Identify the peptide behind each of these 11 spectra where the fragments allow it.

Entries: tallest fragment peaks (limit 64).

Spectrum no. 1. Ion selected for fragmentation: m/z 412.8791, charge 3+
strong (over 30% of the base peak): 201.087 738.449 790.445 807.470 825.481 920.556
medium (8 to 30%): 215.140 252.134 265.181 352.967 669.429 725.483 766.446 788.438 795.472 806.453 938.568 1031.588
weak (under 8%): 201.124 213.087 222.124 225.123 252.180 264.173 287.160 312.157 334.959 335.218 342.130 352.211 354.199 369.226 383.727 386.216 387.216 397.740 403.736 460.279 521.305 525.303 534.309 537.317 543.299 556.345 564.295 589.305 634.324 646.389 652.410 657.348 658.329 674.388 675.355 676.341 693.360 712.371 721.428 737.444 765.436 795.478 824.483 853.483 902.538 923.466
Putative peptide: AEISS(ph)IR(+6)ENK(+4) - 0.95
PTMs: phosphorylation on S5, a heavy SILAC label on R7 and a SILAC label on K10; Molecular formula: C41[13C]6H80[2H]4N15O21P; Intensity explained: 34%; Backbone bonds with an ion: 5 of 9; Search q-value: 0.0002; From protein: Ankycorbin (RAI14, Q9P0K7); Protein positions: 314-323
Fragment ions:
| m/z | ion |
|---|---|
| 825.481 | y7-H3PO4 |
| 738.449 | y6-H3PO4 |
| 201.087 | b2 |
| 669.429 | y5 |
| 265.181 | y2 |
| 938.568 | y8-H3PO4 |
| 335.218 | y5++ |
| 556.345 | y4 |
| 534.309 | y9-H3PO4++ |
| 923.466 | y7 |

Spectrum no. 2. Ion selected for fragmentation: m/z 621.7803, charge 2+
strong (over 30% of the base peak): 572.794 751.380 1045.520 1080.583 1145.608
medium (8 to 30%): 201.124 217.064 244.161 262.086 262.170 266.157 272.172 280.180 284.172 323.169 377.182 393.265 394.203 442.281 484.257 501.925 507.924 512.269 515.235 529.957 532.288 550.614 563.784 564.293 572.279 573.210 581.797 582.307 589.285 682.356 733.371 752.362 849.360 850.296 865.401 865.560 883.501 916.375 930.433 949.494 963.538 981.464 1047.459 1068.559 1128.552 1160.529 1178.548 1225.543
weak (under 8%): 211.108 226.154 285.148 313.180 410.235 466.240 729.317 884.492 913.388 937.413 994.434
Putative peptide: M(ox)NK(+4)S(ph)SSDLEK(+4) - 0.85; or M(ox)NK(+4)SSS(ph)DLEK(+4) - 0.05; or M(ox)NK(+4)SS(ph)SDLEK(+4) - 0.05
Localization is not certain.
PTMs: oxidation on M1, a SILAC label on K3, phosphorylation on S4 and a SILAC label on K10; Molecular formula: C45H72[2H]8N13O23PS; Intensity explained: 33%; Backbone bonds with an ion: 5 of 9; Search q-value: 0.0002; From protein: Inactive tyrosine-protein kinase PRAG1 (PRAG1, Q86YV5); Protein positions: 726-735
Fragment ions for the first candidate:
| m/z | ion |
|---|---|
| 572.794 | parent-H3PO4++ |
| 751.380 | y7-H3PO4 |
| 393.265 | y3 |
| 262.170 | y2-H2O |
| 394.203 | b3 |
| 280.180 | y2 |
| 682.356 | y6 |
| 262.086 | b2 |
| 883.501 | y8-H3PO4 |
| 849.360 | y7 |
| 850.296 | b7 |
| 865.401 | b8-H3PO4 |
| 377.182 | b3-NH3 |

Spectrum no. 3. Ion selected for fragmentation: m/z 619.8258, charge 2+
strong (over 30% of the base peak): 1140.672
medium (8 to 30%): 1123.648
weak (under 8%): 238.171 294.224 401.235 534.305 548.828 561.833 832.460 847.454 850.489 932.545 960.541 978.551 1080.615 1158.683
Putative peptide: R(+6)QWTSLS(ph)LR(+6) - 0.35; or R(+6)QWTS(ph)LSLR(+6) - 0.30; or R(+6)QWT(ph)SLSLR(+6) - 0.25
Localization is not certain.
From protein: LIM domain and actin-binding protein 1 (LIMA1, Q9UHB6); Protein positions: 9-17
Fragment ions for the first candidate:
| m/z | ion |
|---|---|
| 978.551 | y8-H3PO4 |
| 960.541 | b8-H3PO4 |
| 847.454 | b7-H3PO4 |
| 294.224 | y2 |
| 850.489 | y7-H3PO4 |

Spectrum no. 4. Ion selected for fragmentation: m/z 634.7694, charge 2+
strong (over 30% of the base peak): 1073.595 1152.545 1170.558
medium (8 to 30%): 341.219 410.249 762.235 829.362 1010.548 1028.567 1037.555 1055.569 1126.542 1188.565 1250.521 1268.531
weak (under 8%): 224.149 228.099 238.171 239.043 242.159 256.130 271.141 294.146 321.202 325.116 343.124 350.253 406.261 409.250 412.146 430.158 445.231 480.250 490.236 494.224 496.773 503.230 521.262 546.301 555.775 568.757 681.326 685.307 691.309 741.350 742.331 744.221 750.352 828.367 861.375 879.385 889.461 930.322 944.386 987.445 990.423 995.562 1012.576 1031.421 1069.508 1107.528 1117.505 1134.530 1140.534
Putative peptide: ER(+6)ES(ph)SNPSDR(+6) - 0.85; or ER(+6)ESS(ph)NPSDR(+6) - 0.05
Localization is not certain.
PTMs: a heavy SILAC label on R2, phosphorylation on S4 and a heavy SILAC label on R10; Molecular formula: C32[13C]12H74N17O24P; Intensity explained: 8%; Backbone bonds with an ion: 2 of 9; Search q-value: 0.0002; From protein: RNA-binding motif protein, X-linked 2 (RBMX2, Q9Y388); Protein positions: 310-319
Fragment ions for the first candidate:
| m/z | ion |
|---|---|
| 1268.531 | parent |
| 480.250 | y4 |
| 990.423 | b9-H3PO4 |
| 681.326 | y6 |
| 879.385 | y8-H3PO4 |
| 521.262 | y9-H3PO4++ |
| 490.236 | b4-H3PO4 |
| 691.309 | b6-H3PO4 |
| 750.352 | y7-H3PO4 |

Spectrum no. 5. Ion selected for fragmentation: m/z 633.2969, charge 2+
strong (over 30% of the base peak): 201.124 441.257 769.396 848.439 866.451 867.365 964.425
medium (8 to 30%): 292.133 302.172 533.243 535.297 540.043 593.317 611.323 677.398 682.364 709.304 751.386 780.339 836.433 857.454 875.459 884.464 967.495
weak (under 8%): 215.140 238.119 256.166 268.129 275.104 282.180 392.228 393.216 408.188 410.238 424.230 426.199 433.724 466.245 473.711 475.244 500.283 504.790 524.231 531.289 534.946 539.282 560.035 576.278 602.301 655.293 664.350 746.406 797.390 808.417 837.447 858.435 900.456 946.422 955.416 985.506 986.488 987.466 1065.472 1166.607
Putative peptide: SLTPSAST(ph)PYR(+6) - 0.60; or SLTPSAS(ph)TPYR(+6) - 0.40
Localization is not certain.
From protein: Ninein (NIN, Q8N4C6); Protein positions: 252-262
Fragment ions for the first candidate:
| m/z | ion |
|---|---|
| 964.425 | y8 |
| 866.451 | y8-H3PO4 |
| 441.257 | y3 |
| 201.124 | b2 |
| 867.365 | y7 |
| 769.396 | y7-H3PO4 |
| 302.172 | b3 |
| 780.339 | y6 |
| 709.304 | y5 |
| 611.323 | y5-H3PO4 |
| 682.364 | y6-H3PO4 |
| 533.243 | y9++ |
| 967.495 | y9-H3PO4 |
| 215.140 | internal-LT |
| 524.231 | y9-H2O++ |
| 433.724 | y8-H3PO4++ |
| 424.230 | y3-NH3 |
| 473.711 | y8-H2O++ |
| 539.282 | b6-H2O |
| 1065.472 | y9 |
| 946.422 | y8-H2O |

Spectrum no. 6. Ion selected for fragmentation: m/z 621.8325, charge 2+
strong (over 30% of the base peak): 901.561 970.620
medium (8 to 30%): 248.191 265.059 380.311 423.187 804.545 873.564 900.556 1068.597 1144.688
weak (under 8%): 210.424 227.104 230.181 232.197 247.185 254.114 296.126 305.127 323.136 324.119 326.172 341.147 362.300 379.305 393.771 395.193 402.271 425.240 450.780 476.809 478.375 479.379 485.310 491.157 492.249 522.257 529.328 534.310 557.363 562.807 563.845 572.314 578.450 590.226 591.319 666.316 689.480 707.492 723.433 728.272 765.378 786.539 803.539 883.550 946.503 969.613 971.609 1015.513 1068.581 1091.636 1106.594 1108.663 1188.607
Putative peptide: SSPS(ph)PEVVK(+4)PK(+4) - 0.98
PTMs: phosphorylation on S4, a SILAC label on K9 and a SILAC label on K11; Molecular formula: C51H80[2H]8N13O20P; Intensity explained: 43%; Backbone bonds with an ion: 7 of 10; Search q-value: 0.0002; From protein: Probable JmjC domain-containing histone demethylation protein 2C (JMJD1C, Q15652); Protein positions: 638-648
Fragment ions:
| m/z | ion |
|---|---|
| 970.620 | y9-H3PO4 |
| 804.545 | y7 |
| 248.191 | y2 |
| 1068.597 | y9 |
| 873.564 | y8-H3PO4 |
| 380.311 | y3 |
| 479.379 | y4 |
| 230.181 | y2-H2O |
| 578.450 | y5 |
| 707.492 | y6 |
| 425.240 | internal-PEVV |
| 557.363 | internal-PEVVK(+4) |
| 254.114 | b3-H2O |
| 326.172 | internal-PEV |
| 393.771 | y7-H2O++ |
| 590.226 | internal-PS(ph)PEV |
| 341.147 | b4-H3PO4 |
| 491.157 | internal-PS(ph)PE |
| 529.328 | y10-H3PO4++ |
| 765.378 | b8-H3PO4 |
| 362.300 | y3-H2O |
| 666.316 | b7-H3PO4 |
| 786.539 | y7-H2O |
| 689.480 | y6-H2O |

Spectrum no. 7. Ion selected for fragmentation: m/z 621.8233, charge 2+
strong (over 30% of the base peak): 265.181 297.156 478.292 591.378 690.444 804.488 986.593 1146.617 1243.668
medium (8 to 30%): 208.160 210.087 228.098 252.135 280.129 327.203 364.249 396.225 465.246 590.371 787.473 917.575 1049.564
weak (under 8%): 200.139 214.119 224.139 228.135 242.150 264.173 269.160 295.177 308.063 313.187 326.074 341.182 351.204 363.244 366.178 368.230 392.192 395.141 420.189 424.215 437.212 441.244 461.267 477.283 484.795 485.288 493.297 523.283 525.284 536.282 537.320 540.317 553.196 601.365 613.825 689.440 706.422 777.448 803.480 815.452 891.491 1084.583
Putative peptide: ASS(ph)LNVLNVGGK(+4) - 0.85; or AS(ph)SLNVLNVGGK(+4) - 0.10
Localization is not certain.
PTMs: phosphorylation on S3 and a SILAC label on K12; Molecular formula: C49H84[2H]4N15O20P; Intensity explained: 58%; Backbone bonds with an ion: 9 of 11; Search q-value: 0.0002
Fragment ions for the first candidate:
| m/z | ion |
|---|---|
| 591.378 | y6 |
| 690.444 | y7 |
| 804.488 | y8 |
| 986.593 | y10-H3PO4 |
| 478.292 | y5 |
| 265.181 | y3 |
| 364.249 | y4 |
| 327.203 | internal-LNV |
| 917.575 | y9 |
| 228.098 | b3-H3PO4 |
| 208.160 | y2 |
| 214.119 | internal-NV |
| 341.182 | b4-H3PO4 |
| 326.074 | b3 |
| 461.267 | y5-NH3 |
| 200.139 | internal-LN-CO |
| 441.244 | internal-NVLN |
| 228.135 | internal-LN |
| 537.320 | y11-H3PO4++ |
| 308.063 | b3-H2O |
| 1084.583 | y10 |
| 553.196 | b5 |

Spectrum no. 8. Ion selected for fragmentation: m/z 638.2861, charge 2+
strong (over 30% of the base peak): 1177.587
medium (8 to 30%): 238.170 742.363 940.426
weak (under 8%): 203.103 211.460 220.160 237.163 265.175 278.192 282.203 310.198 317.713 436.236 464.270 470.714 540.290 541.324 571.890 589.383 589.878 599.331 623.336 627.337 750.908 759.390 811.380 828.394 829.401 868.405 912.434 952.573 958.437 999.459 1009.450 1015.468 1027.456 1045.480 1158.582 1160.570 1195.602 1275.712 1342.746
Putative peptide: R(+6)FPGYDS(ph)ESK(+4) - 0.50; or R(+6)FPGYDSES(ph)K(+4) - 0.50
Localization is not certain.
From protein: Large ribosomal subunit protein uL18 (RPL5, P46777); Protein positions: 179-188
Fragment ions for the first candidate:
| m/z | ion |
|---|---|
| 940.426 | b8-H3PO4 |
| 238.170 | y2 |
| 742.363 | b6 |
| 1027.456 | b9-H3PO4 |
| 868.405 | y8-H3PO4 |
| 627.337 | b5 |
| 310.198 | b2 |
| 220.160 | y2-H2O |
| 436.236 | y4-H3PO4 |
| 811.380 | b7-H3PO4 |
| 282.203 | a2 |
| 470.714 | b8-H3PO4++ |
| 1015.468 | y9-H3PO4 |
| 464.270 | b4 |

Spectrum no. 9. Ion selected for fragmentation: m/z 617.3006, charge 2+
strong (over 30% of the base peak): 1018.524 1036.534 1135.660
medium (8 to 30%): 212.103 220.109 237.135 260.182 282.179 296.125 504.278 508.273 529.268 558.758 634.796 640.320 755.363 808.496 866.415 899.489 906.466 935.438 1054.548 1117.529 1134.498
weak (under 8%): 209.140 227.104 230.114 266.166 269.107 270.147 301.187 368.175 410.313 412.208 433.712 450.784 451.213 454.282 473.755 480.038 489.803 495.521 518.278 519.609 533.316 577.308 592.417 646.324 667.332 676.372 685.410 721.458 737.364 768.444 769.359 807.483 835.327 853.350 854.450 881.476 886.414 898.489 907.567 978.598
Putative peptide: VHMT(ph)WTK(+4)DK(+4) - 0.90; or VHMTWT(ph)K(+4)DK(+4) - 0.05
Localization is not certain.
PTMs: phosphorylation on T4, a SILAC label on K7 and a SILAC label on K9; Molecular formula: C51H73[2H]8N14O17PS; Intensity explained: 30%; Backbone bonds with an ion: 4 of 8; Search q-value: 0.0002; From protein: Solute carrier family 12 member 6 (SLC12A6, Q9UHW9); Protein positions: 1045-1053
Fragment ions for the first candidate:
| m/z | ion |
|---|---|
| 1036.534 | y8-H3PO4 |
| 899.489 | y7-H3PO4 |
| 237.135 | b2 |
| 866.415 | y6 |
| 558.758 | y8-H2O++ |
| 266.166 | y2 |
| 368.175 | b3 |
| 768.444 | y6-H3PO4 |
| 209.140 | a2 |
| 433.712 | y6++ |
| 451.213 | b4-H3PO4 |
| 685.410 | y5 |

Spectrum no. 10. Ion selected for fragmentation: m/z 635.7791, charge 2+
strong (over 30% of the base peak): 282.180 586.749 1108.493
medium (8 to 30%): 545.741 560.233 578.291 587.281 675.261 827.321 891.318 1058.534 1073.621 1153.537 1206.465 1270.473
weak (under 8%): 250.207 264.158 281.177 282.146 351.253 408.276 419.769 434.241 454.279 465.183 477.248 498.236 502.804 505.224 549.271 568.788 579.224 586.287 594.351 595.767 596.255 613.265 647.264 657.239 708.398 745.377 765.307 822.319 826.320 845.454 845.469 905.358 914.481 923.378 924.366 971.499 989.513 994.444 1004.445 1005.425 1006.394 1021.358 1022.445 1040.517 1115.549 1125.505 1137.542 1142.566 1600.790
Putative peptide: GGSGS(ph)HNWGTVK(+4) - 0.60; or GGS(ph)GSHNWGTVK(+4) - 0.30
Localization is not certain.
From protein: SERPINE1 mRNA-binding protein 1 (SERBP1, Q8NC51); Protein positions: 217-228
Fragment ions for the first candidate:
| m/z | ion |
|---|---|
| 1058.534 | y10-H3PO4 |
| 1022.445 | b11-H3PO4 |
| 708.398 | y6 |
| 971.499 | y9-H3PO4 |
| 250.207 | y2 |
| 594.351 | y5 |
| 914.481 | y8-H3PO4 |
| 579.224 | b7-H3PO4 |
| 923.378 | b10-H3PO4 |
| 845.454 | y7 |
| 1115.549 | y11-H3PO4 |
| 408.276 | y4 |
| 765.307 | b8-H3PO4 |
| 465.183 | b6-H3PO4 |
| 822.319 | b9-H3PO4 |
| 351.253 | y3 |
| 994.444 | y8-H2O |
| 1021.358 | b10 |

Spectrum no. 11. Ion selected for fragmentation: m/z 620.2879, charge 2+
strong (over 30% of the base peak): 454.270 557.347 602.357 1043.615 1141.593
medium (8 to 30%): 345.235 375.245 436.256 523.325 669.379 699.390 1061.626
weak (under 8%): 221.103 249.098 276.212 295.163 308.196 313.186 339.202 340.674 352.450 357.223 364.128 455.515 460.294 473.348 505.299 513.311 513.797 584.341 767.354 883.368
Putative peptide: R(+6)LS(ph)PSAS(ph)PPR(+6) - 0.55; or R(+6)LS(ph)PS(ph)ASPPR(+6) - 0.10; or something else - 0.35
Localization is not certain.
Fragment ions for the first candidate:
| m/z | ion |
|---|---|
| 375.245 | y3 |
| 699.390 | y7-H3PO4 |
| 345.235 | b3-H3PO4 |
| 767.354 | b7-H3PO4 |
| 276.212 | b2 |

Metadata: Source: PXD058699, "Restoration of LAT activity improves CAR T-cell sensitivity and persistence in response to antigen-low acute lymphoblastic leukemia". Sample from Homo sapiens. The proteins had been digested by trypsin. Note that the instrument was Q Exactive HF-X. The software merged each recognised isotope cluster into one peak at charge 1.